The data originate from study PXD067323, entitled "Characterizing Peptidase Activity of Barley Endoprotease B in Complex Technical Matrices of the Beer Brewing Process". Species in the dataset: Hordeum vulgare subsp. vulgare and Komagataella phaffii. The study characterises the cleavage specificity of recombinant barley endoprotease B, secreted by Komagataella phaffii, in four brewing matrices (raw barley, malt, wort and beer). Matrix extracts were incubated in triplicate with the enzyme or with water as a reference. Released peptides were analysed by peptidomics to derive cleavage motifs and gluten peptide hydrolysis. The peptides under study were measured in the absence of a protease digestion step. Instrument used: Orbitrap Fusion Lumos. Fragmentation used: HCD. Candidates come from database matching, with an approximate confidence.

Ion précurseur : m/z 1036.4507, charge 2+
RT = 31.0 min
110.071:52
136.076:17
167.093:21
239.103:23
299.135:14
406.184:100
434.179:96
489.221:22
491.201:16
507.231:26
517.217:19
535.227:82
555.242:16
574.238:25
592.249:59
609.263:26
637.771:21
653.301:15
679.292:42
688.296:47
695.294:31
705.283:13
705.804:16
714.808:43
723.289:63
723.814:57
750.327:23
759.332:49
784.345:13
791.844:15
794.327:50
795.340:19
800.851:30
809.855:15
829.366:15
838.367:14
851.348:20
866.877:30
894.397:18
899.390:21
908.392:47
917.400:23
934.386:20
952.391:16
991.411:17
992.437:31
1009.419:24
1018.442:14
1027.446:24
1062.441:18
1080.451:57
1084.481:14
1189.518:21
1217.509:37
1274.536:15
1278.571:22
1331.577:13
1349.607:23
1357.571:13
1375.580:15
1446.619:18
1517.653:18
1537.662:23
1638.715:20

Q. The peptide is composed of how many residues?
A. Residue count: 23.

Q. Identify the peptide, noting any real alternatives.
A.
1. [Gln->pyro-Glu]-QQGHTGMAGTGAHGTAATGGTYG	0.99

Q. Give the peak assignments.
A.
- 406.184: a4
- 434.179: b4
- 535.227: b5
- 723.289: b7
- 592.249: b6
- 1080.451: b12
- 723.814: b16^2
- 110.071: imm. H
- 794.327: b8
- 759.332: b17^2
- 908.392: b21-H2O^2
- 688.296: b15^2
- 714.808: b16-H2O^2
- 1217.509: b13
- 992.437: y11
- 695.294: a7
- 800.851: b18-H2O^2
- 866.877: b20^2
- 507.231: a5
- 609.263: b13^2
- 574.238: b6-H2O
- 1027.446: precursor-H2O^2
- 1009.419: b11
- 750.327: b17-H2O^2
- 917.400: b21^2
- 1537.662: y18
- 239.103: y2
- 1349.607: y16
- 1278.571: y15
- 1189.518: a13
- 637.771: b14^2
- 851.348: b9
- 934.386: b10-H2O
- 1638.715: y19
- 517.217: b5-H2O
- 1517.653: b17
- 1446.619: b16
- 1062.441: b12-H2O
- 136.076: imm. Y
- 991.411: b11-H2O
- 555.242: y6
- 952.391: b10
- 1375.580: b15
- 1274.536: b14
- 809.855: b18^2
- 829.366: b19-H2O^2
- 838.367: b19^2
- 1357.571: b15-H2O
- 705.283: b7-H2O

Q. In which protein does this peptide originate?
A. Dhn4 (Dhn4, A3RHG5, Hordeum vulgare), residues 141 to 163; the same sequence is also encoded elsewhere (other genes: 1).

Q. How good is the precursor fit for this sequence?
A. The error is +2.6 ppm, given a calculated m/z of 1036.4480.

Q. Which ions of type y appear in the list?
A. y2, y6, y11, y15, y16, y18 and y19.